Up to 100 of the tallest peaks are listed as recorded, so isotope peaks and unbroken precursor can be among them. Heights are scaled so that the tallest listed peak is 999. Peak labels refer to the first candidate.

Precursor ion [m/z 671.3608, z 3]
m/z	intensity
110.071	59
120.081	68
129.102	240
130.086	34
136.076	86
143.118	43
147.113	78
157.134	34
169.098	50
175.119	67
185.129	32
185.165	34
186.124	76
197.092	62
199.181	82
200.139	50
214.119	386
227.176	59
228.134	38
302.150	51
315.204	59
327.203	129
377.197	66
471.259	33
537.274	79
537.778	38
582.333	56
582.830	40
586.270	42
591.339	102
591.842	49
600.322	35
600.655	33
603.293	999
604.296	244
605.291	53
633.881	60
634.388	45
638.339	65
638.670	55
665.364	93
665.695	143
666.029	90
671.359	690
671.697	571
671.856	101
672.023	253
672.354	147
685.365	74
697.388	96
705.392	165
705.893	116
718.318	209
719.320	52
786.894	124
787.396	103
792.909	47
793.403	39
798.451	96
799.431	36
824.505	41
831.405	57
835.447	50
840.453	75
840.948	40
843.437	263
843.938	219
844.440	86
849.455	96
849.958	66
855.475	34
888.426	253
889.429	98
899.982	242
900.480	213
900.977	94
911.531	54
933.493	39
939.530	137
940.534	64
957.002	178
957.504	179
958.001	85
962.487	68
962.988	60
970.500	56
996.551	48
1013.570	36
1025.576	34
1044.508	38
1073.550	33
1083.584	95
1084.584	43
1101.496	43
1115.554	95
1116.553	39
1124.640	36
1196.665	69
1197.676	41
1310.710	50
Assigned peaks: 175.119 y1+, 186.124 a2+, 197.092 b2-NH3+, 199.181 internal II-CO, 200.139 internal NI-CO, 214.119 b2+, 227.176 internal II, 228.134 internal NI, 302.150 y5++, 327.203 b3+, 377.197 y3+, 537.274 y10++, 537.778 y10++ isotope, 582.333 b11-H2O++, 582.830 b11-H2O++ isotope, 586.270 y5-NH3+, 591.339 b11++, 591.842 b11++ isotope, 600.322 y16+++, 600.655 y16+++ isotope, 603.293 y5+, 604.296 y5+ isotope, 638.339 y17+++, 638.670 y17+++ isotope, 665.364 p-H2O+++, 665.695 p-H2O+++ isotope, 666.029 p-H2O+++ 2nd isotope, 671.359 p+++, 671.697 p+++ isotope, 705.392 b13++, 705.893 b13++ isotope, 718.318 y6+, 719.320 y6+ isotope, 786.894 y14++, 787.396 y14++ isotope, 824.505 b7+, 831.405 y7+, 843.437 y15++, 843.938 y15++ isotope, 844.440 y15++ 2nd isotope, 888.426 y8+, 889.429 y8+ isotope, 899.982 y16++, 900.480 y16++ isotope, 900.977 y16++ 2nd isotope, 911.531 a8+, 939.530 b8+, 940.534 b8+ isotope, 957.002 y17++, 957.504 y17++ isotope, 958.001 y17++ 2nd isotope, 996.551 b9+, 1073.550 y10+, 1124.640 b10+
Rank 1: VNIIIRDDGKGIDPEAMR (prob. 99%)
Calculated mass: 2011.0521 Da; Precursor mass error: +4.2 ppm; Explained intensity: 71%; Backbone bonds with an ion: 13 of 17; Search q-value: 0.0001; Protein: Chemotaxis protein CheA (cheA, Q6LYR1); Residues: 693-710; Observed mass: 2011.061 Da; Residues whose order the peaks leave open: I5-D7, P14-E15, A16-M17

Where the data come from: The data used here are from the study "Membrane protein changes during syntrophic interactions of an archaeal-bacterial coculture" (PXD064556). The study covers Nitratidesulfovibrio vulgaris str. Hildenborough and Methanococcus maripaludis S2. The sample: treatment: monoculture; material: whole cells; medium: CCMA medium, anaerobic, 37 °C; time: stationary phase. The protein sample was treated with trypsin for digestion. Instrument: Orbitrap Exploris 480, HCD.